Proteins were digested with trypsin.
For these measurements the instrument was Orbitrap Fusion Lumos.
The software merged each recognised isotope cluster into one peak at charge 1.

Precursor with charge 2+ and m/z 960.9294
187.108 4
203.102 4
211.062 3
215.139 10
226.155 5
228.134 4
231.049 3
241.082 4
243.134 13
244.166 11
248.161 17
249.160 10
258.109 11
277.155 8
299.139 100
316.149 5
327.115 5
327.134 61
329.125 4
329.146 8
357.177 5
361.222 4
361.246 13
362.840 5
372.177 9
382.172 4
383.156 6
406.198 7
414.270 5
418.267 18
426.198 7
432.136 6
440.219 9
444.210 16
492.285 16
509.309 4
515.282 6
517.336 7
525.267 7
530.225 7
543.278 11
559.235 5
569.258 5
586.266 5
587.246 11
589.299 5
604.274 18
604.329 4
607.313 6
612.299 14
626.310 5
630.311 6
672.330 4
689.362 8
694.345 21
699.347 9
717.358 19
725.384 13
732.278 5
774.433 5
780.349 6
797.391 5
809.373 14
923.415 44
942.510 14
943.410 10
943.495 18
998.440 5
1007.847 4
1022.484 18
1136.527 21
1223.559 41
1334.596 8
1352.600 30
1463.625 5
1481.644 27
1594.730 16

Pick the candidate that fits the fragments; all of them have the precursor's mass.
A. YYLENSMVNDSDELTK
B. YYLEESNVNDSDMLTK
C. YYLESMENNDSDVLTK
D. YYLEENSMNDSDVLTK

B
Tally of matched b and y ions: 8 for A, 17 for B, 8 for C and 10 for D.

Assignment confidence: almost certain
Explained peaks:
  215.139 internal LT
  243.134 internal LE
  248.161 y2
  249.160 internal YL-CO
  277.155 internal YL
  299.139 a2
  327.134 b2
  329.146 internal VND
  361.246 y3
  372.177 internal LEE
  406.198 internal YLE
  432.136 internal NDSD
  440.219 b3
  492.285 y4
  569.258 b4
  589.299 y5-H2O
  607.313 y5
  694.345 y6
  809.373 y7
  923.415 y8
  998.440 b8
  1022.484 y9
  1136.527 y10
  1223.559 y11
  1334.596 y12-H2O
  1352.600 y12
  1463.625 y13-H2O
  1481.644 y13
  1594.730 y14